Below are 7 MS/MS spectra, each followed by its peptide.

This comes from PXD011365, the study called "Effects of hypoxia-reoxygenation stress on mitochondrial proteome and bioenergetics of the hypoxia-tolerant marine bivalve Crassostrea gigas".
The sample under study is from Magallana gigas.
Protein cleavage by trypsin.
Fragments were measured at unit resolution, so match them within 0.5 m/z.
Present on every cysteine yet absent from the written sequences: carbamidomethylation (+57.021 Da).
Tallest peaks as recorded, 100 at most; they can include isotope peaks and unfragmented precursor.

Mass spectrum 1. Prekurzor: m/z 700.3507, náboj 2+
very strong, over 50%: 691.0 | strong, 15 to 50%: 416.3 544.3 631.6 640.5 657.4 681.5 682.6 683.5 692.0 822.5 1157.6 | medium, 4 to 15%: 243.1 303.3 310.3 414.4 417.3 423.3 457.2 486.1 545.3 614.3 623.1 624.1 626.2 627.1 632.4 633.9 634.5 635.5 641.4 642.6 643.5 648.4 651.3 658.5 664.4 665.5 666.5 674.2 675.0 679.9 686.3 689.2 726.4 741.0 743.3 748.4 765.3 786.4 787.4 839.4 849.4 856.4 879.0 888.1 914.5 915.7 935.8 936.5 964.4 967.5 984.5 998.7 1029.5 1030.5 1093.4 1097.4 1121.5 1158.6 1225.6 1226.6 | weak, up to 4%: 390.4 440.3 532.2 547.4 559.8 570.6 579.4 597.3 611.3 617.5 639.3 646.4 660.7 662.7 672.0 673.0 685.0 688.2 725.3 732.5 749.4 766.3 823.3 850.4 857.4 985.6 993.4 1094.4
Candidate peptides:
1. NQQDQEIQLQR, 0.99
Chemical formula: C56H94N20O22; Order taken from the database: N1-Q2
Assignments:
parent-H2O^2: 691.0
y_4: 544.3
y_3: 416.3
y_5: 657.4
y_9: 1157.6
y_8: 1029.5
y_10-H2O^2: 634.5
b_7: 856.4
b_7-NH3: 839.4
y_2: 303.3
y_6: 786.4
b_6: 743.3
y_4 13C: 545.3
b_8: 984.5
y_7: 914.5
y_9 13C: 1158.6
b_10: 1225.6
b_9: 1097.4
b_4: 486.1
b_6-NH3: 726.4
b_2: 243.1
b_8-NH3: 967.5
y_5 13C: 658.5
y_8 13C: 1030.5
y_6 13C: 787.4
b_5: 614.3
b_10 13C: 1226.6
y_3 13C: 417.3
b_7 13C: 857.4
b_8 13C: 985.6
b_5-NH3: 597.3
b_6-H2O: 725.3

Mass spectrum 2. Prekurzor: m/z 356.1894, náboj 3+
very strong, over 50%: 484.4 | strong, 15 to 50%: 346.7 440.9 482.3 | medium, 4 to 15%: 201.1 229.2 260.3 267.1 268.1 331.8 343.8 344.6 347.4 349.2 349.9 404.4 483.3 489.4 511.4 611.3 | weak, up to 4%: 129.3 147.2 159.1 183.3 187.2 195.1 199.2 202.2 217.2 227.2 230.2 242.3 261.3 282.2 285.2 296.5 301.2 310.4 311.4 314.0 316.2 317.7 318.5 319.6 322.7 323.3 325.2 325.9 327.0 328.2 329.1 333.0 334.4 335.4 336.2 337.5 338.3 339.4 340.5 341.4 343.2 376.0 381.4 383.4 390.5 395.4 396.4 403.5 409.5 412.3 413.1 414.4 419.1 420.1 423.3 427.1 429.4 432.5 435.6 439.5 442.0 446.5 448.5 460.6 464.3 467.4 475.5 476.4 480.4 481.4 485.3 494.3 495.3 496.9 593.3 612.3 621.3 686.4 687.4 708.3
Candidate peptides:
1. VSGHPEAEIK, 0.99
Chemical formula: C46H75N13O16; Order taken from the database: G3-H4, P5-E8, I9-K10
Assignments:
y_9^2: 484.4
y_8^2: 440.9
y_6^2: 343.8
y_2: 260.3
b_8^2: 404.4
b_4: 381.4
b_2: 187.2
y_6: 686.4
y_6 13C: 687.4

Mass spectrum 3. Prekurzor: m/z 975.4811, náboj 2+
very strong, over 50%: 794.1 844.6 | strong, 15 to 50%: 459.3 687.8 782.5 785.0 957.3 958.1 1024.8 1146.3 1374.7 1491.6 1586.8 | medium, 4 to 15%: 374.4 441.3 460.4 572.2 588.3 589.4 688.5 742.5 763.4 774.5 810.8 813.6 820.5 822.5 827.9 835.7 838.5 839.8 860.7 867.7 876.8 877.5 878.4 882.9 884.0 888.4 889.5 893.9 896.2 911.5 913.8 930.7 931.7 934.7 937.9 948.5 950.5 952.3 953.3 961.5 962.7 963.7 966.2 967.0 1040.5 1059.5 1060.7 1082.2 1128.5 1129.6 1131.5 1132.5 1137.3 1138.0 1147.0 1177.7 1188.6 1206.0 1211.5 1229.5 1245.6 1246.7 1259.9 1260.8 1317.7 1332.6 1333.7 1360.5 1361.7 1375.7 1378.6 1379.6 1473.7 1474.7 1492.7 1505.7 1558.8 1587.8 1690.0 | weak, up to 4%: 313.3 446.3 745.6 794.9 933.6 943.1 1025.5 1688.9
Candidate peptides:
1. YVTPDGEEEGMGIIPSKK, 0.99
Chemical formula: C85H136N20O30S; Order taken from the database: Y1-V2, P4-D5, G10-M11, G12-I13, P15-K18
Assignments:
y_15^2: 794.1
y_16^2: 844.6
y_4: 459.3
b_14: 1491.6
y_13: 1374.7
y_15: 1586.8
y_13^2: 687.8
y_15-H2O^2: 785.0
y_5: 572.2
y_9: 930.7
b_14 13C: 1492.7
y_15 13C: 1587.8
y_13 13C: 1375.7
y_9 13C: 931.7
b_14-H2O: 1473.7
y_11: 1188.6
b_13: 1378.6
y_7: 742.5
y_4 13C: 460.4
b_14-H2O 13C: 1474.7
y_12: 1317.7
y_4-H2O: 441.3
b_13 13C: 1379.6

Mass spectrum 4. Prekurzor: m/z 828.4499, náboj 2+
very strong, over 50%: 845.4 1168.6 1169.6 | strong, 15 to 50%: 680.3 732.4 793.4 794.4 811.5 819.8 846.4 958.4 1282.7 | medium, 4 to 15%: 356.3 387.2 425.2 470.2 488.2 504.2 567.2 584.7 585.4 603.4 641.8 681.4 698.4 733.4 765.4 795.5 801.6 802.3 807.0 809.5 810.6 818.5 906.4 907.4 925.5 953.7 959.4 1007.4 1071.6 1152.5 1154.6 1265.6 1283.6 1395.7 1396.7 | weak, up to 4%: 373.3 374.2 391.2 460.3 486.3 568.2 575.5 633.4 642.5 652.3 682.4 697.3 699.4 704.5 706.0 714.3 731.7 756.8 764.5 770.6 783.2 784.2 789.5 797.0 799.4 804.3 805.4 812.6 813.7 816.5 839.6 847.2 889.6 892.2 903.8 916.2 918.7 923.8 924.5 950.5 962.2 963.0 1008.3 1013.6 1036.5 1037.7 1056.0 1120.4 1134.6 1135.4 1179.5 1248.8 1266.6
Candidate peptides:
1. EMLNPLIIEVIEDK, 0.99
Chemical formula: C74H126N16O24S; Order taken from the database: E1-M2, E12-K14
Assignments:
y_10: 1168.6
y_7: 845.4
y_10 13C: 1169.6
y_8: 958.4
b_7-H2O: 793.4
y_7 13C: 846.4
y_6: 732.4
y_11: 1282.7
b_6-H2O: 680.3
b_7: 811.5
y_10^2: 584.7
y_8 13C: 959.4
b_6 or y_12^2: 698.4
y_11 13C: 1283.6
b_4: 488.2
y_4: 504.2
b_4-H2O: 470.2
y_12: 1395.7
b_5-H2O: 567.2
y_5: 603.4
y_6 13C: 733.4
y_9: 1071.6
y_12 13C: 1396.7
b_8-H2O: 906.4
b_10: 1152.5
b_7 13C: 812.6
b_9-NH3: 1036.5
b_8: 924.5
y_3: 391.2
y_4-H2O: 486.3
y_6-H2O: 714.3
b_10-H2O: 1134.6

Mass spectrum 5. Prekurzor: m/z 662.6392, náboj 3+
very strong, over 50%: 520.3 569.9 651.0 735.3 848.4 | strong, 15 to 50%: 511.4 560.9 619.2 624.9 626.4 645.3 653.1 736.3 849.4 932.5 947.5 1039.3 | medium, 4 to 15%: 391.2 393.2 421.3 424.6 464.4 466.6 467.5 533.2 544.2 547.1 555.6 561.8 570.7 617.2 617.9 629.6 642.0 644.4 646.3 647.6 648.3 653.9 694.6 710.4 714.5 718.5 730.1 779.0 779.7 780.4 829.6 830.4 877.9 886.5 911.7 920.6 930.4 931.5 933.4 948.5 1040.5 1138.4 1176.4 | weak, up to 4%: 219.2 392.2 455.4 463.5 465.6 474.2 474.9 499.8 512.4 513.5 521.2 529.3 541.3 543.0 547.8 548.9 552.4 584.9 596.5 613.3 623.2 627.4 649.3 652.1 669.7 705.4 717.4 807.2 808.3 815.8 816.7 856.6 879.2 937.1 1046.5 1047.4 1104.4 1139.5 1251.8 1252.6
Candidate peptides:
1. [+42.0106]-ATNTETHNQVLSDEEQK, 0.99
Chemical formula: C80H128N24O35; Taxon: Magallana gigas; Order taken from the database: N3-T4, T6-Q9, E14-Q16
Assignments:
b_10^2: 569.9
b_9^2: 520.3
y_7: 848.4
y_6: 735.3
b_11^2: 626.4
y_7 13C: 849.4
b_9: 1039.3
b_10-H2O^2: 560.9
y_16^3: 624.9
y_6 13C: 736.3
y_8: 947.5
b_9-H2O^2: 511.4
y_5: 648.3
y_12^2: 714.5
b_16^2: 920.6
b_10: 1138.4
y_8-NH3: 930.4
y_8 13C: 948.5
b_9 13C: 1040.5
y_15^2: 886.5
y_13^2: 779.0
y_7-H2O: 830.4
y_4: 533.2
y_5 13C: 649.3
y_8^2: 474.2
b_10 13C: 1139.5
y_16^2: 937.1

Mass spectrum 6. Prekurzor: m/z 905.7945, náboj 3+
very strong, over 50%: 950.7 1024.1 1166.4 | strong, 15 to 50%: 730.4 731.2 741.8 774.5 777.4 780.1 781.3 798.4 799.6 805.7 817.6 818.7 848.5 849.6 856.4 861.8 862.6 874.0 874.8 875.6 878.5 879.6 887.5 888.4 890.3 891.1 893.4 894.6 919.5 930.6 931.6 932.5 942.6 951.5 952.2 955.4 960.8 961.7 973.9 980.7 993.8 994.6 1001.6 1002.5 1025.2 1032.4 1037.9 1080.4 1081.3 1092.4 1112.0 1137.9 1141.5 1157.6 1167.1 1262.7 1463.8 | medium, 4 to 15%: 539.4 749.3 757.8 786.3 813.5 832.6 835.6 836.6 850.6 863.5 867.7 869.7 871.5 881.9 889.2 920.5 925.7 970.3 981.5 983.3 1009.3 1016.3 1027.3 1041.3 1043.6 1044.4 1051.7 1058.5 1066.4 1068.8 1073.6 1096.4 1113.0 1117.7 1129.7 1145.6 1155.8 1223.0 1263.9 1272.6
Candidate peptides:
1. IGTIGNLFPEDFHELLAAIEEVCK, 0.99
Chemical formula: C123H191N29O38S; Order taken from the database: I1-I4, P9-D11, F12-E14, I19-E21, V22-K24
Assignments:
y_17^2: 1024.1
y_16^2: 950.7
y_20^2: 1166.4
y_18^2: 1080.4
y_9: 1032.4
y_8: 919.5
y_13^2: 780.1
y_7: 848.5
y_19^2: 1137.9
y_6: 777.4
b_11: 1157.6
b_21^2: 1155.8
b_18^2: 970.3
y_10: 1145.6
y_8 13C: 920.5

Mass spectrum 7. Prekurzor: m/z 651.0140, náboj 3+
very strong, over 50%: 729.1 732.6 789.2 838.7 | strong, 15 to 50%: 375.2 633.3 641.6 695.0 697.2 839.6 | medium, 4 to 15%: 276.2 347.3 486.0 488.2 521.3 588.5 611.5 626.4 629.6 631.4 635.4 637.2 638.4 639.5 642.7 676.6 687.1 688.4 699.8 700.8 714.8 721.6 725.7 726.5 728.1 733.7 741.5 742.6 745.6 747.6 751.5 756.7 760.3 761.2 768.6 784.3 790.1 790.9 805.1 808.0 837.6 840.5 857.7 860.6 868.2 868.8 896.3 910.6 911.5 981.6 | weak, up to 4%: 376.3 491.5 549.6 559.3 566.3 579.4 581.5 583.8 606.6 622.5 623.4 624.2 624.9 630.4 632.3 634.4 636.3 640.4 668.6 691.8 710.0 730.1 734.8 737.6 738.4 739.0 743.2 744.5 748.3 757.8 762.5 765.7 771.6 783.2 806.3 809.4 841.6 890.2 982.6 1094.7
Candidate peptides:
1. CDVIAQGIIAAAEELHLK, 0.99
Chemical formula: C85H143N23O27S; Order taken from the database: C1-D2, G7-I9, E14-K18
Assignments:
y_15^2: 789.2
y_14^2: 732.6
y_16^2: 838.7
b_3: 375.2
y_12^2: 633.3
y_13^2: 697.2
y_7: 839.6
y_5: 639.5
b_2: 276.2
b_10^2: 521.3
y_9: 981.6
y_8: 910.6
y_6: 768.6
y_8 13C: 911.5
b_4: 488.2
y_9 13C: 982.6
b_3 13C: 376.3
b_5: 559.3
y_5 13C: 640.4